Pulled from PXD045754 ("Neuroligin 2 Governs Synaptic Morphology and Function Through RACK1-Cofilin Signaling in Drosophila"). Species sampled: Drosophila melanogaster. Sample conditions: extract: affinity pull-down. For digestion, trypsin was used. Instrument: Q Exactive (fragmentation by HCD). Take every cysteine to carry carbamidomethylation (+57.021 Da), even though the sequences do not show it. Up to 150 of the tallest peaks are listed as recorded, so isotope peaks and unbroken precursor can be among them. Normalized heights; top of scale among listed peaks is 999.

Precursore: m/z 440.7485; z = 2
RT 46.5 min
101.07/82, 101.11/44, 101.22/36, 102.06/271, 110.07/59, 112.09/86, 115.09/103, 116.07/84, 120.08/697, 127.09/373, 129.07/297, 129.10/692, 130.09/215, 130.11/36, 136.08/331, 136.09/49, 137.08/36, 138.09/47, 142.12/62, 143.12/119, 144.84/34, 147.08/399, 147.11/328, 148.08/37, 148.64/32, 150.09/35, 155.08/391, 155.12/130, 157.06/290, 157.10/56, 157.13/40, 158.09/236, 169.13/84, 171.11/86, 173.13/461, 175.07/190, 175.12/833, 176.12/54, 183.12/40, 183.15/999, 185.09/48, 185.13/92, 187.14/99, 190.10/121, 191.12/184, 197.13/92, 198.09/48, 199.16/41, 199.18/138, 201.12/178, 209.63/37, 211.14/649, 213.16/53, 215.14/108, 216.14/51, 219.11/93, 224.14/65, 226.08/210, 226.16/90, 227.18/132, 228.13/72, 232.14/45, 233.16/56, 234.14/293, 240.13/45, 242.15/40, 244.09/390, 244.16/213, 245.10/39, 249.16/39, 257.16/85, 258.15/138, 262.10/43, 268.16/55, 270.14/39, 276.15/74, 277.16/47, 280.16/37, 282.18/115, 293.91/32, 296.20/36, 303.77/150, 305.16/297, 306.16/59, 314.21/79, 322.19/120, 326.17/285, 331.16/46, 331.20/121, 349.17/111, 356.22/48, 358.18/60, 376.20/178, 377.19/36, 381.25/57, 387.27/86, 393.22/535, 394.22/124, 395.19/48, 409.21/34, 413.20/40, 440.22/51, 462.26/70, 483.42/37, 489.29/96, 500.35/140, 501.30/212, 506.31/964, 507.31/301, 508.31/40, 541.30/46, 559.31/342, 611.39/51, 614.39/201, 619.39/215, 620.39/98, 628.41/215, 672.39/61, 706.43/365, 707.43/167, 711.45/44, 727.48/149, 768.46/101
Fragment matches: 506.31 y(4); 175.12 y(1); 120.08 imm. F; 393.22 y(3); 147.08 a(2); 244.09 b(3)-18; 706.43 y(6); 559.31 b(6); 507.31 y(4)+i; 305.16 y(2)-17; 157.06 b(2)-18; 158.09 y(1)-17; 619.39 y(5); 175.07 b(2); 376.20 y(3)-17; 707.43 y(6)+i; 394.22 y(3)+i; 322.19 y(2); 620.39 y(5)+i; 489.29 y(4)-17; 112.09 imm. R-17; 314.21 SII internal; 306.16 y(2)-17+i; 176.12 y(1)+i; 541.30 b(6)-18; 262.10 b(3); 508.31 y(4)+2i; 245.10 b(3)-18+i; 148.08 a(2)+i; 296.20 SII-18 internal
Best hit: SSSIIAFR - 99%
Modified residues: none | Elemental formula: C39H65N11O12 | Calculated mass: 879.4814 Da | Precursor error: +1.2 ppm | Matched intensity: 38% | Backbone bonds with an ion: 6 of 7 | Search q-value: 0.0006 | Protein match: Carnitine O-octanoyltransferase, isoform A (CROT, Q9VB02) | Taxon: Drosophila melanogaster | Residues the ladder does not order: none